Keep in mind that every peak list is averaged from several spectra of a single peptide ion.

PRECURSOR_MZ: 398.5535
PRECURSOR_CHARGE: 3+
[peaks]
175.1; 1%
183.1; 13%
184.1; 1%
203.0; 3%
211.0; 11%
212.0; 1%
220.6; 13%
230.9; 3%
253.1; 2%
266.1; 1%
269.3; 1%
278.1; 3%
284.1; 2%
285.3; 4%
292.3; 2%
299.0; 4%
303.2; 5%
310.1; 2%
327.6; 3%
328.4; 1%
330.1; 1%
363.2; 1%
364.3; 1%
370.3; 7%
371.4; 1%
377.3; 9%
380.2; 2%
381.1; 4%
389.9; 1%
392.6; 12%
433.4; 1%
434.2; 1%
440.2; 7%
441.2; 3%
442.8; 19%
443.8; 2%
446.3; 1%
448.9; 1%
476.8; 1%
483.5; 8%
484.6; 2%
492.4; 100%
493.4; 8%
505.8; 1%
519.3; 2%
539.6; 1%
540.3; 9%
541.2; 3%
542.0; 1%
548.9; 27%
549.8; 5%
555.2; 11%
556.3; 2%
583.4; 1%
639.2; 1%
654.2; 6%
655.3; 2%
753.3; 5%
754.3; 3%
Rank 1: PLVMVVDHQR
Certainty: 99%
Other candidates: none
Mods: none | Calculated mass: 1192.6387 Da | Explained intensity: 74% | Cleavages seen: 8 of 9 | Species: Escherichia coli | Order not fixed by the main ion series: Q9-R10
Peak labels:
a2	183.1
b2	211.0
y3++	220.6
y4++	278.1
y2	303.2
b3	310.1
y5++	327.6
y6++	377.3
prec-H2O+++	392.6
y3	440.2
y7++	442.8
y8++	492.4
b5	540.3
b5 iso1	541.2
y9++	548.9
y4	555.2
y4 iso1	556.3
y5	654.2
y5 iso1	655.3
y6	753.3

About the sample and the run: The sample was obtained from Escherichia coli. The method of fragmentation was CID. Low-resolution MS/MS; allow 0.5 m/z on fragment masses.